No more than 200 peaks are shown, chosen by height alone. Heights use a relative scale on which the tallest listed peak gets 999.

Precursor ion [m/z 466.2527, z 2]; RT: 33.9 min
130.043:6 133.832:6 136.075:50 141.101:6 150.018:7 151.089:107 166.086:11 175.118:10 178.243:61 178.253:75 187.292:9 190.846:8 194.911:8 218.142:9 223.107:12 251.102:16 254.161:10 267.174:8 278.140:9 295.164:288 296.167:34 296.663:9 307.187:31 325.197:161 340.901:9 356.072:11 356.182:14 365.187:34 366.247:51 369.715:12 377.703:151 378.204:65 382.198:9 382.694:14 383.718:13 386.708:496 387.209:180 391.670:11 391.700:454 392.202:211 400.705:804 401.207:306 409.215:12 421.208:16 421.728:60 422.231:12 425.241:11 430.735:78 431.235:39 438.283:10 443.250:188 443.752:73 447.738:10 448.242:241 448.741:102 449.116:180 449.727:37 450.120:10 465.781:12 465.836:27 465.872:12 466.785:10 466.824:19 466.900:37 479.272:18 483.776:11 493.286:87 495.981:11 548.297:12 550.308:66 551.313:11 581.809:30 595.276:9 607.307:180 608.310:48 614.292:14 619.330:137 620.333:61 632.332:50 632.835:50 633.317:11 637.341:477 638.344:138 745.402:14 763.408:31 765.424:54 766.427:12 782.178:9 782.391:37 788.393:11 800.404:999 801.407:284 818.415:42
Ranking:
- APRPAGSYL	0.99
Calculated mass: 930.4923 Da | Precursor mass error: -1.6 ppm | Share of listed intensity explained: 66% | Backbone bonds with an ion: 7 of 8 | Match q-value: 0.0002 | Protein match: MHC class II transactivator (CIITA, P33076) | Position in protein: 5-13 | Protein's organism: Homo sapiens | Neutral mass: 930.491 Da | Stretches of unproven order: P4-A5
Assignments:
Imm-Y: 136.075
a2: 141.101
int(SY-CO): 223.107
int(SY): 251.102
int(PR): 254.161
y2: 295.164
y2 iso1: 296.167
b3-H2O: 307.187
b3: 325.197
y3: 382.198
b8-H2O++: 391.700
b8-H2O++ iso1: 392.202
b8++: 400.705
b8++ iso1: 401.207
y4-H2O: 421.208
y8-H2O++: 421.728
y8-H2O++ iso1: 422.231
y8++: 430.735
y8++ iso1: 431.235
int(PRPAG): 479.272
b5: 493.286
b6: 550.308
b6 iso1: 551.313
y6: 607.307
y6 iso1: 608.310
b7-H2O: 619.330
b7-H2O iso1: 620.333
b7: 637.341
b7 iso1: 638.344
y7-H2O: 745.402
y7: 763.408
b8-H2O: 782.391
b8: 800.404
b8 iso1: 801.407

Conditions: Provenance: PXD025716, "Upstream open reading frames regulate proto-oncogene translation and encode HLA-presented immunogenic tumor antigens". Sample source (organism): Homo sapiens. The sample: material: CD34-enriched hematopoietic progenitor cells from mobilized blood; clinical group: benign (no hematological malignancy); extract: HLA class I peptides (W6/32 immunoaffinity); method: nano-LC-MS/MS, Orbitrap Fusion Lumos, CID, positive. The spectra come from peptides that were not subjected to protease digestion. Peptides were fragmented with CID.